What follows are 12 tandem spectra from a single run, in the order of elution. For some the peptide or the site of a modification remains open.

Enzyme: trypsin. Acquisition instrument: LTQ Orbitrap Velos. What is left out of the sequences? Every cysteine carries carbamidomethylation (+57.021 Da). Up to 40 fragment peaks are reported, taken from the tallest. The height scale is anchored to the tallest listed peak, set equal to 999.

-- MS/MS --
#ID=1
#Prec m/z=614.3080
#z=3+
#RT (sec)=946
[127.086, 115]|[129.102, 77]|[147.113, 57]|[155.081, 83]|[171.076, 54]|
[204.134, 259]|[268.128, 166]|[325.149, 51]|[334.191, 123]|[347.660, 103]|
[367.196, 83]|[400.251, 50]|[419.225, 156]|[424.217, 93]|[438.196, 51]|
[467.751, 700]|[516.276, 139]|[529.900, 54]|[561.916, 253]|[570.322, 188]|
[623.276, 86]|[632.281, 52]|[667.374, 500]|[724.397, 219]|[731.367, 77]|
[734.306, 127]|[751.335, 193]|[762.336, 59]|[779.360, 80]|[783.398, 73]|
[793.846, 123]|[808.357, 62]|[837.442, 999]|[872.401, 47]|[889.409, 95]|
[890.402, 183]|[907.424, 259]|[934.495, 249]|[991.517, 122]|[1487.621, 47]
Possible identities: {"VGPP[Oxidation]GPSGNAGPP[Oxidation]GPP[Oxidation]GPVGK": "70%", "anything else": "30%"}
Labelled peaks: 147.113 is y1, 204.134 is y2, 400.251 is y4, 570.322 is y6, 667.374 is y7, 334.191 is y7 2+, 724.397 is y8, 837.442 is y9, 419.225 is y9 2+, 934.495 is y10, 467.751 is y10 2+, 991.517 is y11, 367.196 is b4, 424.217 is b5, 779.360 is b9, 907.424 is b11, 762.336 is b9-NH3, 889.409 is b11-H2O, 890.402 is b11-NH3, 129.102 is a2, 127.086 is internal-GP-CO, 155.081 is internal-GP, 171.076 is internal-P[Oxidation]G, 268.128 is internal-GPP[Oxidation], 325.149 is internal-GPP[Oxidation]G, 438.196 is internal-P[Oxidation]GPP[Oxidation]G

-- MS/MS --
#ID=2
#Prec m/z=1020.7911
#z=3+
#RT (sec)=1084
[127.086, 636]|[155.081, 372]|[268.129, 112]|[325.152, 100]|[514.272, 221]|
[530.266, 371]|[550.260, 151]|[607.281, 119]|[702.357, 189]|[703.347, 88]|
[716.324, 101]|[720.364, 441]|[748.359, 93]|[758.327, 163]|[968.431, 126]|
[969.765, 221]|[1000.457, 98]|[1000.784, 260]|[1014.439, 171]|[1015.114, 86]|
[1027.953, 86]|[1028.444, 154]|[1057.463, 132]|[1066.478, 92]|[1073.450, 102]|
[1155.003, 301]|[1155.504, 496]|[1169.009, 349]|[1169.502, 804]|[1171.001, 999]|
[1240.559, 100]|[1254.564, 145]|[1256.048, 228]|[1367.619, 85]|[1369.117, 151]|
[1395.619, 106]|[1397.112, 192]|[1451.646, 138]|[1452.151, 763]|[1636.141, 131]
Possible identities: no confident match

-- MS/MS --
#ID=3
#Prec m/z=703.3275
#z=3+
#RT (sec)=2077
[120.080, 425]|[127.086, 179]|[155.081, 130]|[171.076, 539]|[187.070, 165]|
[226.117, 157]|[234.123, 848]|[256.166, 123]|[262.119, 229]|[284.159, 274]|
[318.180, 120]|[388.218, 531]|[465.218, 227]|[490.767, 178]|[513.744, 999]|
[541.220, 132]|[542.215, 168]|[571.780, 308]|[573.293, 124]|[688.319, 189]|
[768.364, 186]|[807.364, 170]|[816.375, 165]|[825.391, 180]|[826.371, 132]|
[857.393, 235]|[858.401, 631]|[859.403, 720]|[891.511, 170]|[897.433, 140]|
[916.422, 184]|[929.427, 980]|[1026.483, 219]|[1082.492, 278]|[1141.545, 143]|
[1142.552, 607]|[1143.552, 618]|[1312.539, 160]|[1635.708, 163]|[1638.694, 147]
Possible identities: {"GEAGPP[Oxidation]GPAGFAGPP[Oxidation]GADGQP[Oxidation]GAK": "35%", "anything else": "65%"}
Labelled peaks: 388.218 is y4, 573.293 is y6, 688.319 is y7, 816.375 is y9, 929.427 is y10, 465.218 is y10 2+, 1026.483 is y11, 513.744 is y11 2+, 897.433 is y20 2+, 187.070 is b2, 807.364 is b10, 1082.492 is b13, 226.117 is internal-AGP, 542.215 is internal-P[Oxidation]GADGQ, 120.080 is imm. F

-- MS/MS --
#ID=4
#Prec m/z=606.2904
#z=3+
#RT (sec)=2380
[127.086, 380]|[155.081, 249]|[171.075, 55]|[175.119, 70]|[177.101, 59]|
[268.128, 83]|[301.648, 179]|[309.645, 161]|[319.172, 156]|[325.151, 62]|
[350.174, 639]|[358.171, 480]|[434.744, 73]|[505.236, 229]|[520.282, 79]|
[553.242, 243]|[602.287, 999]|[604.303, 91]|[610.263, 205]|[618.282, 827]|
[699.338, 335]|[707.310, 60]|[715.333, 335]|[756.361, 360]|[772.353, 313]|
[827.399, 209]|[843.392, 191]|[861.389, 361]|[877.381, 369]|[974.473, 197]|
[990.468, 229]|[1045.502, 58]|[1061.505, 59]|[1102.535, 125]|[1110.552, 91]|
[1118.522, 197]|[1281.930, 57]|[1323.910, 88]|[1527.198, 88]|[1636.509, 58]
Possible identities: {"GPP[Oxidation]GPMGPP[Oxidation]GLAGPPGESGR": "60%", "GPP[Oxidation]GPMGPPGLAGPP[Oxidation]GESGR": "10%", "anything else": "30%"}
The doubt is over which residue is modified.
Labelled peaks, taking the likeliest candidate: 175.119 is y1, 319.172 is y3, 505.236 is y5, 602.287 is y6, 301.648 is y6 2+, 699.338 is y7, 350.174 is y7 2+, 756.361 is y8, 827.399 is y9, 1110.552 is y12, 604.303 is y13 2+, 155.081 is b2, 268.128 is b3, 325.151 is b4, 553.242 is b6, 610.263 is b7, 707.310 is b8, 877.381 is b10, 990.468 is b11, 1061.505 is b12, 1118.522 is b13, 127.086 is a2, 171.075 is internal-P[Oxidation]G

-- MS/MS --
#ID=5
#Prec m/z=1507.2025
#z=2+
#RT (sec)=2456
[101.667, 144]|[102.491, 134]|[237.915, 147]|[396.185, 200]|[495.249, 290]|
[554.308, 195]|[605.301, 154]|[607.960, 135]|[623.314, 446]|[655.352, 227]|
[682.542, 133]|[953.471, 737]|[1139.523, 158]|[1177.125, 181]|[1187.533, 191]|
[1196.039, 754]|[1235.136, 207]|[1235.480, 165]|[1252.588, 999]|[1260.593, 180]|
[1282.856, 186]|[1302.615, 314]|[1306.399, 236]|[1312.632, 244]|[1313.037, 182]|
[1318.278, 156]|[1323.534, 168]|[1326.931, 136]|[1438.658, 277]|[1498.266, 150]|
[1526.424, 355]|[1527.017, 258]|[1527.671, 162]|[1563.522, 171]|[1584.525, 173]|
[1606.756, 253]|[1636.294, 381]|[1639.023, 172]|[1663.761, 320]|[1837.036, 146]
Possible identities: {"GPP[Oxidation]GAVGAP[Oxidation]GPQGFQGPAGEP[Oxidation]GEP[Oxidation]GQTGPAGPR": "35%", "anything else": "65%"}
Labelled peaks: 554.308 is y6, 655.352 is y7, 953.471 is y10, 1139.523 is y12, 1252.588 is y13, 1438.658 is y15, 1606.756 is y17, 1663.761 is y18, 1196.039 is y25 2+, 396.185 is b5, 495.249 is b6, 623.314 is b8, 1187.533 is y25-NH3 2+, 605.301 is b8-H2O

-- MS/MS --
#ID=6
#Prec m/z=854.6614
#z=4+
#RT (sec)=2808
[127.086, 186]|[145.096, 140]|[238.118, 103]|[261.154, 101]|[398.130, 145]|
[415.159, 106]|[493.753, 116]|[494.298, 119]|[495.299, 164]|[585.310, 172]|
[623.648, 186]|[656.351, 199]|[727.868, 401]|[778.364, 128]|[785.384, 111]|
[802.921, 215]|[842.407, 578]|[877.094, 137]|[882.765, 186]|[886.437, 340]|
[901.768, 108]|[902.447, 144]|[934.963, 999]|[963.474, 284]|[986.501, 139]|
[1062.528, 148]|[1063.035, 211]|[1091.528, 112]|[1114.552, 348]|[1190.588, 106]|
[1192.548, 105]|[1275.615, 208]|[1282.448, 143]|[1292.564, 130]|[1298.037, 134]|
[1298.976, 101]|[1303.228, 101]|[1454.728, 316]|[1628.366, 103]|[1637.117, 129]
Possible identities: no reliable match

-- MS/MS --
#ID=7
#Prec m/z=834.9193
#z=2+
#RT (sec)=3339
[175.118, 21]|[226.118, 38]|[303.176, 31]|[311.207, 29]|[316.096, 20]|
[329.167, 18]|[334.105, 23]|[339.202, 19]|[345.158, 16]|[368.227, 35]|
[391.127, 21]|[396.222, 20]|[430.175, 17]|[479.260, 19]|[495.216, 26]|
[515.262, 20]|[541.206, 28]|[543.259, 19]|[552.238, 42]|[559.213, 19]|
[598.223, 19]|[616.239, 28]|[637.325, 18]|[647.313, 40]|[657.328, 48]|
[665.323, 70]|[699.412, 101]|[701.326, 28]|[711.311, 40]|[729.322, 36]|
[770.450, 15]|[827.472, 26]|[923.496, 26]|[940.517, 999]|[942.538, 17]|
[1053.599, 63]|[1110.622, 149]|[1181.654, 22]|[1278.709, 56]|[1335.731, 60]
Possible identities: {"GEM[Oxidation]GPAGIP[Oxidation]GAP[Oxidation]GLIGAR": "75%", "anything else": "25%"}
Labelled peaks: 175.118 is y1, 303.176 is y3, 699.412 is y7, 770.450 is y8, 827.472 is y9, 940.517 is y10, 1053.599 is y11, 1110.622 is y12, 1181.654 is y13, 1278.709 is y14, 1335.731 is y15, 334.105 is b3, 391.127 is b4, 559.213 is b6, 616.239 is b7, 729.322 is b8, 923.496 is y10-NH3, 316.096 is b3-H2O, 495.216 is b6-CH4SO, 541.206 is b6-H2O, 552.238 is b7-CH4SO, 598.223 is b7-H2O, 665.323 is b8-CH4SO, 711.311 is b8-H2O, 701.326 is a8, 226.118 is internal-GPA, 339.202 is internal-PAGI

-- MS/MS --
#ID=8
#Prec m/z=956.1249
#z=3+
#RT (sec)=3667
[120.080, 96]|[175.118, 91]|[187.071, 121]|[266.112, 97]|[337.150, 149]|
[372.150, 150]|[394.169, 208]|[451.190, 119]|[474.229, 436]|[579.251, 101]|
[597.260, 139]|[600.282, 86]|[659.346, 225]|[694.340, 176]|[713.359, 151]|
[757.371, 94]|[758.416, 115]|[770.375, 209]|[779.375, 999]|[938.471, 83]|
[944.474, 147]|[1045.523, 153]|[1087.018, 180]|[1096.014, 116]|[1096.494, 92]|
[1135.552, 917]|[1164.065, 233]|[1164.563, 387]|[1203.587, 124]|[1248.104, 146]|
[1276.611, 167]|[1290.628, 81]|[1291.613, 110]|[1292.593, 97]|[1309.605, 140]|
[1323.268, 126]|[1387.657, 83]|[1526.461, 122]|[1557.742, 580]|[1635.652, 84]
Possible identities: {"GEQGPAGPP[Oxidation]GFQGLP[Oxidation]GPSGTTGEVGKP[Oxidation]GER": "65%", "anything else": "35%"}
Labelled peaks: 175.118 is y1, 474.229 is y4, 659.346 is y6, 758.416 is y7, 944.474 is y9, 1045.523 is y10, 1203.587 is y12, 1290.628 is y13, 1387.657 is y14, 694.340 is y14 2+, 1557.742 is y16, 779.375 is y16 2+, 1087.018 is y22 2+, 1135.552 is y23 2+, 1164.065 is y24 2+, 1248.104 is y26 2+, 1276.611 is y27 2+, 187.071 is b2, 372.150 is b4, 597.260 is b7, 1309.605 is b14, 770.375 is y16-H2O 2+, 451.190 is b5-H2O, 579.251 is b7-H2O, 1291.613 is b14-H2O, 1292.593 is b14-NH3, 120.080 is imm. F, 1164.563 is y24 2+ 13C

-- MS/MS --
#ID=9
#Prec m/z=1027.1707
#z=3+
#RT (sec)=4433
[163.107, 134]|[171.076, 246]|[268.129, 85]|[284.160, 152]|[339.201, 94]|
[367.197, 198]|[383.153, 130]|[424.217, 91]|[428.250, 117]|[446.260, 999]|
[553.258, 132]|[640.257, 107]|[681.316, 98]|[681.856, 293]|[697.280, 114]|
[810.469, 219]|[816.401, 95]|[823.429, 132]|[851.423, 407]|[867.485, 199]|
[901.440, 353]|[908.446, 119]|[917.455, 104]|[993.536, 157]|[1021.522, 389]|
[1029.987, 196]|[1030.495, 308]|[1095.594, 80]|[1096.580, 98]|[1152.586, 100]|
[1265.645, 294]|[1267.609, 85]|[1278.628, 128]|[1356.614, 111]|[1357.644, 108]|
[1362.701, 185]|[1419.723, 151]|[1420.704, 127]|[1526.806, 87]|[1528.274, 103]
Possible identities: {"GIP[Oxidation]GPVGEQGLP[Oxidation]GSP[Oxidation]GPDGPP[Oxidation]GPMGPP[Oxidation]GLP[Oxidation]GLK": "30%", "anything else": "70%"}
Labelled peaks: 810.469 is y8, 867.485 is y9, 1095.594 is y11, 1265.645 is y13, 1362.701 is y14, 681.856 is y14 2+, 1419.723 is y15, 816.401 is y17 2+, 901.440 is y19 2+, 1029.987 is y22 2+, 284.160 is b3, 851.423 is b9, 908.446 is b10, 1021.522 is b11, 1278.628 is b14, 823.429 is a9, 993.536 is a11, 171.076 is internal-P[Oxidation]G, 268.129 is internal-P[Oxidation]GP, 367.197 is internal-P[Oxidation]GPV, 383.153 is internal-P[Oxidation]GPD, 424.217 is internal-P[Oxidation]GPVG, 553.258 is internal-P[Oxidation]GPVGE, 1030.495 is y22 2+ 13C

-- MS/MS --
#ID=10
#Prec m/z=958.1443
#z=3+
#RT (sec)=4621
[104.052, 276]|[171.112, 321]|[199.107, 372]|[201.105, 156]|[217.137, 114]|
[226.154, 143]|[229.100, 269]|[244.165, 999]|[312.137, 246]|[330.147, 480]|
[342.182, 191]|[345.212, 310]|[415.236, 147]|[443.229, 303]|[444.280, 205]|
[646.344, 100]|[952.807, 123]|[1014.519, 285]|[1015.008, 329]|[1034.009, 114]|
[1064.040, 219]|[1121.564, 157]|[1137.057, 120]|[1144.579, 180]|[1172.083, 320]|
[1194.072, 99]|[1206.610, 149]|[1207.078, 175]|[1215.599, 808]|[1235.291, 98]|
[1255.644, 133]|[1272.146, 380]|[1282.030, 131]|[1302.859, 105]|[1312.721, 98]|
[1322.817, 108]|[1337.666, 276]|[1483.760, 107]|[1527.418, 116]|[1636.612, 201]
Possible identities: {"TPMLSTDVSTAREPEIGN[Deamidated]LNVSDVTPK": "50%", "TPMLSTDVSTAREPEIGNLN[Deamidated]VSDVTPK": "45%"}
The doubt is over which residue is modified.
Labelled peaks, taking the likeliest candidate: 244.165 is y2, 345.212 is y3, 444.280 is y4, 646.344 is y6, 1144.579 is y11, 1483.760 is y14, 1014.519 is y19 2+, 1064.040 is y20 2+, 1121.564 is y21 2+, 1172.083 is y22 2+, 1215.599 is y23 2+, 1272.146 is y24 2+, 1337.666 is y25 2+, 199.107 is b2, 330.147 is b3, 443.229 is b4, 226.154 is y2-H2O, 1207.078 is y23-NH3 2+, 312.137 is b3-H2O, 171.112 is a2, 415.236 is a4, 201.105 is internal-PM-CO, 229.100 is internal-PM, 342.182 is internal-PML, 104.052 is imm. M

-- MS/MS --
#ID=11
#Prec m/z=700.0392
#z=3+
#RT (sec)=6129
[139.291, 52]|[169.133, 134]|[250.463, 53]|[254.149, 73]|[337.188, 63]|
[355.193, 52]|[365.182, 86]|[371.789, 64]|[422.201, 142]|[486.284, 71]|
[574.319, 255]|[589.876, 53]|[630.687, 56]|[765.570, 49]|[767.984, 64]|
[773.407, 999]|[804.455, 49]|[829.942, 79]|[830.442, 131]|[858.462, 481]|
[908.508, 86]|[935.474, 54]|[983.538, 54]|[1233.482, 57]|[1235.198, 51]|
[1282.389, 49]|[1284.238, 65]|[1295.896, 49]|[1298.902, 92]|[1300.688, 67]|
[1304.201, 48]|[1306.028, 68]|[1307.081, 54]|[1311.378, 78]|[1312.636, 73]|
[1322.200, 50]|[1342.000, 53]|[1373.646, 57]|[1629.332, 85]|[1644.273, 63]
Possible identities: {"EGPVGLP[Oxidation]GIDGRP[Oxidation]GPIGPAGPR": "30%", "anything else": "70%"}
Labelled peaks: 574.319 is y12 2+, 773.407 is y16 2+, 829.942 is y17 2+, 858.462 is y18 2+, 365.182 is b4-H2O, 422.201 is b5-H2O, 254.149 is internal-GPV, 830.442 is y17 2+ 13C

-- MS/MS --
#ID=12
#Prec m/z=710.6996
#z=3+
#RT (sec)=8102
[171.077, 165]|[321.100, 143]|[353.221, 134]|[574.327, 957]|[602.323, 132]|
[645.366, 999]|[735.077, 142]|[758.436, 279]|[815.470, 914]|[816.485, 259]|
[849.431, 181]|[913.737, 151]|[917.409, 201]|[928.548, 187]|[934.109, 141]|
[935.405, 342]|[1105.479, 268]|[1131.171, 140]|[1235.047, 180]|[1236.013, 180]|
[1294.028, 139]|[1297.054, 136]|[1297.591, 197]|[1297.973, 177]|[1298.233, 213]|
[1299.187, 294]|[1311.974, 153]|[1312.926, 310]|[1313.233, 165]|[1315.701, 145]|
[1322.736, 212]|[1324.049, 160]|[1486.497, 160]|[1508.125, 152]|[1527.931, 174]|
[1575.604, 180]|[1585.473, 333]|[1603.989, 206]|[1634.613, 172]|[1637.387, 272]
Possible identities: {"GPP[Oxidation]GAQGPP[Oxidation]GSP[Oxidation]GPLGIAGLTGAR": "20%", "GP[Oxidation]P[Oxidation]GAQGPPGSP[Oxidation]GPLGIAGLTGAR": "5%", "GP[Oxidation]PGAQGPP[Oxidation]GSP[Oxidation]GPLGIAGLTGAR": "5%", "anything else": "70%"}
The doubt is over which residue is modified.
Labelled peaks, taking the likeliest candidate: 574.327 is y6, 645.366 is y7, 758.436 is y8, 815.470 is y9, 928.548 is y10, 935.405 is b11, 1105.479 is b13, 917.409 is b11-H2O, 1297.591 is b15-H2O, 171.077 is internal-P[Oxidation]G